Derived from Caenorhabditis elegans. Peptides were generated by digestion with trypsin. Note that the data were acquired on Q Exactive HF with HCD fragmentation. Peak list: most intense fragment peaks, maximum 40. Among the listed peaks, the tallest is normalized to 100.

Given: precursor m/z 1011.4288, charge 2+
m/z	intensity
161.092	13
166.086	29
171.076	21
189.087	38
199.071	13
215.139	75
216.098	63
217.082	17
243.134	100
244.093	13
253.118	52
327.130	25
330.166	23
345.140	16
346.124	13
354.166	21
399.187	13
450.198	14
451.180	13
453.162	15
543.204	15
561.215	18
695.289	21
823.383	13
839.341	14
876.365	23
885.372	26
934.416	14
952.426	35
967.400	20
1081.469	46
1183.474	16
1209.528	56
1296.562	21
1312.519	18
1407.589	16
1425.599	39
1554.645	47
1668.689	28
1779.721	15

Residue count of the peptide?
It contains 17 residues.

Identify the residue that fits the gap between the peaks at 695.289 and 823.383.
They sit 128.094 apart, and that matches lysine (K) (residue mass 128.095).

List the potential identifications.
IESSYDKEEQSEENTSF - almost certain

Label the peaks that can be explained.
TS-CO internal (161.092), y1 (166.086), TS-H2O internal (171.076), TS internal (189.087), ES-H2O internal (199.071), a2 (215.139), QS internal (216.098), ES internal (217.082), b2 (243.134), EN internal (244.093), y2 (253.118), EQS-H2O internal (327.130), b3 (330.166), EQS internal (345.140), SEE internal (346.124), y3 (354.166), b4-H2O (399.187), y4-H2O (450.198), y4-NH3 (451.180), SSYD internal (453.162), b6 (695.289), b7 (823.383), b15-H2O^2+ (876.365), b15^2+ (885.372), b8-H2O (934.416), b8 (952.426), b9 (1081.469), b10 (1209.528), b11 (1296.562), b12-H2O (1407.589), b12 (1425.599), b13 (1554.645), b14 (1668.689), y15 (1779.721)

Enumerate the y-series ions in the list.
y1, y2, y3 and y15.

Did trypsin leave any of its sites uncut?
The chain stayed uncut after K7, which makes 1.

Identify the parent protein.
Vitellogenin-1 (vit-1, P55155), residues 158 to 174; the same sequence is also encoded elsewhere (other genes: 1).